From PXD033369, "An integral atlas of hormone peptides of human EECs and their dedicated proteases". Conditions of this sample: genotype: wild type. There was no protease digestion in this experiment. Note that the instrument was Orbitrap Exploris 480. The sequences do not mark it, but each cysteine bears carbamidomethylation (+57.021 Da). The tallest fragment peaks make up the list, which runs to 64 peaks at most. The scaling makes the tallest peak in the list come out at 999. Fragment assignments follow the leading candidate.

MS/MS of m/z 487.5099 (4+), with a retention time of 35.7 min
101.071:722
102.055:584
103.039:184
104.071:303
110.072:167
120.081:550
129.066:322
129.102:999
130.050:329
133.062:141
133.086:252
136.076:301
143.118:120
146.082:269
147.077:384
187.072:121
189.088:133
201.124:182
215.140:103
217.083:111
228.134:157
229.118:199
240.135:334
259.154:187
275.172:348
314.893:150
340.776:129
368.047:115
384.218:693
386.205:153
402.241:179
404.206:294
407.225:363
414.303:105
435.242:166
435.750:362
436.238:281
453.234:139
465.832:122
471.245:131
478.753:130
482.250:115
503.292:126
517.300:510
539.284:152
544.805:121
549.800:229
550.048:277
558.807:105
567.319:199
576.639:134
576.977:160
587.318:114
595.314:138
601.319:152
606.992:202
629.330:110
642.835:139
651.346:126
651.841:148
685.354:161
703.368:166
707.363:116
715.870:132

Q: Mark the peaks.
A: 147.077 = y1 | 275.172 = y2 | 517.300 = y4 | 259.154 = y4++ | 703.368 = y6 | 606.992 = y15+++ | 129.066 = b2 | 228.134 = b3 | 558.807 = b10++ | 651.346 = b12++ | 715.870 = b13++ | 130.050 = y1-NH3 | 386.205 = y3-H2O | 685.354 = y6-H2O | 549.800 = b10-H2O++ | 642.835 = b12-NH3++ | 707.363 = b13-NH3++ | 101.071 = a2 | 102.055 = immonium E | 120.081 = immonium F | 651.841 = b12++ 13C

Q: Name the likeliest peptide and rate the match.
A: GAVELKKNEFQGELEKQ [confident, 99%]